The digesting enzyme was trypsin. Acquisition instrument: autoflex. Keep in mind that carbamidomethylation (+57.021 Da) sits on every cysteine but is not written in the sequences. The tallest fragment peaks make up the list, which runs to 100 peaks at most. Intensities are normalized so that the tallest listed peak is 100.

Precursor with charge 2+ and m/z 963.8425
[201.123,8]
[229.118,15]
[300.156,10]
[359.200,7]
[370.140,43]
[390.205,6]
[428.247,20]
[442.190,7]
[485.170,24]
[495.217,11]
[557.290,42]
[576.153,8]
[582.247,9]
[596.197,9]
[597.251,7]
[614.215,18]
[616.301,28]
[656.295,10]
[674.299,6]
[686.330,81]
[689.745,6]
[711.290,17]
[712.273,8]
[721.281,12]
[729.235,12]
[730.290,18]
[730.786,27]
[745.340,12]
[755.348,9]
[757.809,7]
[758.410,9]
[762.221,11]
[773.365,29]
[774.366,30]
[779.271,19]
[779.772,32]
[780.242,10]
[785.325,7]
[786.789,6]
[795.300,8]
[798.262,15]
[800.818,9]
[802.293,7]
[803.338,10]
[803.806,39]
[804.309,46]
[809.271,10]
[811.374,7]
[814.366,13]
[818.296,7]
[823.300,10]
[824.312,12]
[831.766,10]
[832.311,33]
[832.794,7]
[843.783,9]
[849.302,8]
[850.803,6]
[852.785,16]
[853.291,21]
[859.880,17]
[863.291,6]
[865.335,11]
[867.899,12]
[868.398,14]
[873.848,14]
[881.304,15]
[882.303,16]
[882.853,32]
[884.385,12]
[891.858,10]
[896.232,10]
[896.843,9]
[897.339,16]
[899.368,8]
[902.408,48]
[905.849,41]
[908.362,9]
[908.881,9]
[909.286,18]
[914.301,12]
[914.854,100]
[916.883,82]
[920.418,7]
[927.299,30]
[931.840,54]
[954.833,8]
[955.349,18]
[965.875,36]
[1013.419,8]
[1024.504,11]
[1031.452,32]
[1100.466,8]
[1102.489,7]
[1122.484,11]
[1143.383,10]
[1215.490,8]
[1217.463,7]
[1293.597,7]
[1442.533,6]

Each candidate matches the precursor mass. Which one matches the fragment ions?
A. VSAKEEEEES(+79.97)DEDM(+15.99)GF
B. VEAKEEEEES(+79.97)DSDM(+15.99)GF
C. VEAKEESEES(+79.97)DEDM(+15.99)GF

(C)

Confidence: 99%
Ions assigned:
y3 370.14
y4 485.17
y5 614.22
y6 729.24
y7 896.23
y15²⁺ 914.30
b2 229.12
b3 300.16
b4 428.25
b5 557.29
b6 686.33
b7 773.37
b8 902.41
b9 1031.45
b12 1442.53
b13²⁺ 779.27
b14²⁺ 852.79
b15²⁺ 881.30
y5-H2O 596.20
y7-H3PO4 798.26
y8-H3PO4 927.30
y10-H3PO4 1143.38
y15-H3PO4²⁺ 865.34
y15-CH4SO²⁺ 882.30
b7-H2O 755.35
b8-H2O 884.39
b10-H3PO4 1100.47
b11-H3PO4 1215.49
b13-H3PO4²⁺ 730.29
b14-H3PO4²⁺ 803.81
b14-H2O²⁺ 843.78
b15-H3PO4²⁺ 832.31
a2 201.12
prec-H3PO4²⁺ 914.85
prec-CH4SO²⁺ 931.84
prec-H2O²⁺ 954.83
prec-NH3²⁺ 955.35
b13-H3PO4²⁺ 13C 730.79
b13²⁺ 13C 779.77
b14-H3PO4²⁺ 13C 804.31
b14²⁺ 13C 853.29